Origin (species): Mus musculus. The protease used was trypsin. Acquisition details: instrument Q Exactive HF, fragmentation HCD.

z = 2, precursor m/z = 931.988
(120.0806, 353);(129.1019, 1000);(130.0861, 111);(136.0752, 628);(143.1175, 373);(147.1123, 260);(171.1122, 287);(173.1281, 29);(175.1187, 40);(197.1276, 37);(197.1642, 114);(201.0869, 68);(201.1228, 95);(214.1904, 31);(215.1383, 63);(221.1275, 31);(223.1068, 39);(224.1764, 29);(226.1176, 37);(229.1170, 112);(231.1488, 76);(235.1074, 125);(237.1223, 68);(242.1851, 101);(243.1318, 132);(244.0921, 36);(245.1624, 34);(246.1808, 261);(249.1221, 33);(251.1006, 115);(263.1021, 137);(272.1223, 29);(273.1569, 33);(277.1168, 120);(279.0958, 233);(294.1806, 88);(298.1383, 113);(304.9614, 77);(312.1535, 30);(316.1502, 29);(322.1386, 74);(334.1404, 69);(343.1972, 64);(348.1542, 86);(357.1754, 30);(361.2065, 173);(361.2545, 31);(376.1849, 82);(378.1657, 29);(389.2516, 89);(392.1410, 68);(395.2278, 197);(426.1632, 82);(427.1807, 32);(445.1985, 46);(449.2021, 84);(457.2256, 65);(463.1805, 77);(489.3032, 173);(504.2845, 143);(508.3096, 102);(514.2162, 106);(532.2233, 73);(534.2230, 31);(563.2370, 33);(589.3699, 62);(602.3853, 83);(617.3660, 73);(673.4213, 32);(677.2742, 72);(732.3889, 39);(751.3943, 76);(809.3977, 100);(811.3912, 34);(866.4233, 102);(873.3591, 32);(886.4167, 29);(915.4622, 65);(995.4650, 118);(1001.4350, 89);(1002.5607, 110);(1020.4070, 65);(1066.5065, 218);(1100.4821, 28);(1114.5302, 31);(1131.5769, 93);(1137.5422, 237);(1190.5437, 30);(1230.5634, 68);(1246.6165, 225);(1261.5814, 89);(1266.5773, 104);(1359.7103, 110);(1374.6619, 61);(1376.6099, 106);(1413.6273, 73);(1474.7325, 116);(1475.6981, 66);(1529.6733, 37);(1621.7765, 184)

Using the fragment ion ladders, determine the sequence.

Precursor at m/z 931.988 and 2+, hence neutral mass 1861.961 Da.

From the C-terminus, the y series, with water plus one proton (19.018) as its origin:
y1 147.1123: +128.0945 = K
y2 246.1808: +99.0685 = V
y3 361.2065: +115.0257 = D
y4 489.3032: +128.0967 = K
y5 602.3853: +113.0821 = L/I
y6 673.4213: +71.0360 = A
y ion 1002.5607: +329.1394 = an unassigned stretch
y ion 1246.6165: +244.0558 = perhaps D + E (order unknown)
y ion 1359.7103: +113.0938 = L/I
y ion 1474.7325: +115.0222 = D
Remainder from the last y ion to MH+: 388.24 = an unassigned stretch

With a proton (1.007) as the starting point, the b ladder from the N-terminus reads:
b2 242.1851: +241.1778 = perhaps K + L/I (order unknown)
b3 389.2516: +147.0665 = F
b4 504.2845: +115.0329 = D
b5 617.3660: +113.0815 = L/I
b6 732.3889: +115.0229 = D
b ion 1190.5437: +458.1548 = an unassigned stretch
b ion 1261.5814: +71.0377 = A
b ion 1374.6619: +113.0805 = L/I

Between the cleavages of b 732.3889 and y 1002.5607, by the precursor mass: 129.03 = E

The steps fix {241.1778}FDLDE{329.1394}ALKDVK, where a mass stands for residues that they leave open. Read L as L or I.

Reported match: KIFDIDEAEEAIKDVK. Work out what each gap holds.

KI weighs 241.179, for the gap of 241.1778.
AEE weighs 329.122, for the gap of 329.1394.
The whole peptide comes to 1861.967 Da, against 1861.961 measured.

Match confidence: firm, 99%
Peak labels: 120.08 (imm F), 129.10 (y1-H2O), 130.09 (y1-NH3), 147.11 (y1), 214.19 (a2), 224.18 (b2-H2O), 242.19 (b2), 246.18 (y2), 343.20 (y3-H2O), 361.21 (y3), 361.25 (a3), 376.18 (internal-IFD), 389.25 (b3), 489.30 (y4), 504.28 (b4), 589.37 (a5), 602.39 (y5), 617.37 (b5), 673.42 (y6), 732.39 (b6), 809.40 (b14^2+), 811.39 (y14^2+), 915.46 (b8-NH3), 1002.56 (y9), 1131.58 (y10), 1190.54 (b10), 1246.62 (y11), 1261.58 (b11), 1359.71 (y12), 1374.66 (b12), 1474.73 (y13), 1621.78 (y14)
Likely also present: AVYDFEAAEDNELTFK (2+, m/z 931.42): 171.11 (b2), 294.18 (y2), 395.23 (y3), 449.20 (b4), 508.31 (y4), 751.39 (y6), 866.42 (y7), 995.47 (y8), 1066.51 (y9), 1137.54 (y10), 1266.58 (y11)